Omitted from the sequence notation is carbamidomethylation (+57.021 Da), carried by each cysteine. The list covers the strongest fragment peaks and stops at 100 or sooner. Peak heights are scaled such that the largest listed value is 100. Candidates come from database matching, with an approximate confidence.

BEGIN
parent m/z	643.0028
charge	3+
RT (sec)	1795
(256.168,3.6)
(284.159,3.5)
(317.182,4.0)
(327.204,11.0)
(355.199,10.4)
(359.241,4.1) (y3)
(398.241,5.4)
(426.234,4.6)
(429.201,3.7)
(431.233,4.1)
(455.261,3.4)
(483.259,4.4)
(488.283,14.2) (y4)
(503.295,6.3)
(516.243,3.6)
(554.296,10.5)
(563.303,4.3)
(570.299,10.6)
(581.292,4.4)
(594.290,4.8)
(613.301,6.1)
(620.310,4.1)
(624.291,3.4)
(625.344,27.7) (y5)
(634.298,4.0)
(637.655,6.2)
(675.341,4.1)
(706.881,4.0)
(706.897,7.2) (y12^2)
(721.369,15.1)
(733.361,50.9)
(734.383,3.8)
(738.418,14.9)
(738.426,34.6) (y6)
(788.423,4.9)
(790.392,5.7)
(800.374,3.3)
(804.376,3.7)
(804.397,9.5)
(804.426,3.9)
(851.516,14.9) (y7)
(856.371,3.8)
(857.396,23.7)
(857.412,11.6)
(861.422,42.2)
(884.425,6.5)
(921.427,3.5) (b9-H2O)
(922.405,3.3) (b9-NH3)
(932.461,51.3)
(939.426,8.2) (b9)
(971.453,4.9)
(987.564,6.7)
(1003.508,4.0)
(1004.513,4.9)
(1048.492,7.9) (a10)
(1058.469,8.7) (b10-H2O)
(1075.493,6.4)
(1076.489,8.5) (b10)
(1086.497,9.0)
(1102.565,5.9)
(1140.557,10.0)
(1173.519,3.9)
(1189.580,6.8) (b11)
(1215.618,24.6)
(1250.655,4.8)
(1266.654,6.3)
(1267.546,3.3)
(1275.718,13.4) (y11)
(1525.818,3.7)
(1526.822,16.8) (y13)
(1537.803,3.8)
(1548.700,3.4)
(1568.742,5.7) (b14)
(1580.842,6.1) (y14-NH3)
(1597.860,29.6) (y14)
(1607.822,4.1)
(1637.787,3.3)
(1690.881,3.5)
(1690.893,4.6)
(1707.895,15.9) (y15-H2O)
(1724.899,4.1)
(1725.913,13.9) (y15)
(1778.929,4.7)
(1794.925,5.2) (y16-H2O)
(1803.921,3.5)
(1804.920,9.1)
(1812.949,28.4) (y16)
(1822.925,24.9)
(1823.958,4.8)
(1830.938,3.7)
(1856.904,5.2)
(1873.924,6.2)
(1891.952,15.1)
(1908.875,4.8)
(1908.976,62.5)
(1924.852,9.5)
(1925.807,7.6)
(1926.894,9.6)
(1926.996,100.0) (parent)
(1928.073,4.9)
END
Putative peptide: NSQANHSVTHLLHEALR [0.99]
PTMs: none
Theoretical neutral mass: 1925.9820 Da
Share of listed intensity explained: 36%
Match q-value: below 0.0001
Protein match: Alanine--tRNA ligase (alaS, A0A3M7TJX7)
Position in protein: 566-582
Species: Chryseobacterium nematophagum
Measured neutral mass: 1925.987 Da

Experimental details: The sample derives from Chryseobacterium nematophagum. Sample details: material: culture supernatant (secreted proteins); time: overnight culture; extract: TCA precipitation. Enzyme used for proteolysis: trypsin. For these measurements the instrument was timsTOF HT.